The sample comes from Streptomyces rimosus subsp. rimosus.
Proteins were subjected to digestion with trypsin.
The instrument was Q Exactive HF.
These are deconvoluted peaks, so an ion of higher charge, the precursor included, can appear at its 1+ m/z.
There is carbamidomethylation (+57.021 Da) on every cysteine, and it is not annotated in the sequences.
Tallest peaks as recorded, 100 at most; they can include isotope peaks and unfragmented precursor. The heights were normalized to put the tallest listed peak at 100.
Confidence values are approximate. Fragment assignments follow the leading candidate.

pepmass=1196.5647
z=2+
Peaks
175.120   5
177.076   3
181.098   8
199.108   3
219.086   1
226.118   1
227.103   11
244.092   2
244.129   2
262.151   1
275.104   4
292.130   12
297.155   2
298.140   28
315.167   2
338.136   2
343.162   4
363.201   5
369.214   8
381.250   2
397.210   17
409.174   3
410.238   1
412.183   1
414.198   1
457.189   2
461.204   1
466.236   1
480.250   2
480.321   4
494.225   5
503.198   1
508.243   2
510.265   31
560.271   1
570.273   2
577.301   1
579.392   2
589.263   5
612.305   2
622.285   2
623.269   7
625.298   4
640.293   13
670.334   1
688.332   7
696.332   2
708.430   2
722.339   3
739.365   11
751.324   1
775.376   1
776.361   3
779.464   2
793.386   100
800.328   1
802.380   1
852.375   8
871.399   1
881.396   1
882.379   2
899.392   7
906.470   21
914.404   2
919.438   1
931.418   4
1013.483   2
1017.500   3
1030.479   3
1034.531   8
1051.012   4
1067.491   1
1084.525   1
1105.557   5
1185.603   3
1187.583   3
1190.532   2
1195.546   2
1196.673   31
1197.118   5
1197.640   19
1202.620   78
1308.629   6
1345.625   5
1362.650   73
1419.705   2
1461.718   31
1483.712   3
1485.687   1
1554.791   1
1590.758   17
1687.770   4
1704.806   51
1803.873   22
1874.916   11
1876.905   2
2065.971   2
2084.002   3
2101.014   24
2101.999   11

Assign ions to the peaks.
m/z 175.120: y1
m/z 199.108: internal-PE-CO
m/z 226.118: internal-QP
m/z 227.103: internal-PE
m/z 244.092: internal-NE
m/z 262.151: y2
m/z 275.104: b2-NH3
m/z 292.130: b2
m/z 297.155: internal-PAQ
m/z 298.140: internal-PEA
m/z 343.162: internal-VNE
m/z 363.201: y3
m/z 397.210: internal-PEAV
m/z 410.238: internal-PAQI
m/z 414.198: internal-EAVN
m/z 457.189: internal-CPAQ
m/z 510.265: y4
m/z 589.263: b5
m/z 625.298: y5
m/z 640.293: internal-PEAVNE
m/z 688.332: b6
m/z 696.332: y6
m/z 775.376: y7-H2O
m/z 776.361: y7-NH3
m/z 793.386: y7
m/z 802.380: b7
m/z 906.470: y8
m/z 931.418: b8
m/z 1017.500: y9-NH3
m/z 1030.479: b9
m/z 1034.531: y9
m/z 1051.012: y19^2
m/z 1105.557: y10
m/z 1185.603: y11-NH3
m/z 1190.532: b10
m/z 1202.620: y11
m/z 1345.625: y12-NH3
m/z 1362.650: y12
m/z 1461.718: y13
m/z 1590.758: y14
m/z 1687.770: y15-NH3
m/z 1704.806: y15
m/z 1803.873: y16
m/z 1874.916: y17
m/z 2084.002: y19-NH3
m/z 2101.014: y19

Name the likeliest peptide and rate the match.
YQPEAVNEVCPAQIPADFTSR
Posterior probability: 0.99

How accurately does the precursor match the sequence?
m/z calculated: 1196.5655. Resulting error: -0.7 ppm.

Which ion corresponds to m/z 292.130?
m/z 292.130: b2, the first 2 residues (YQ), charge 1+.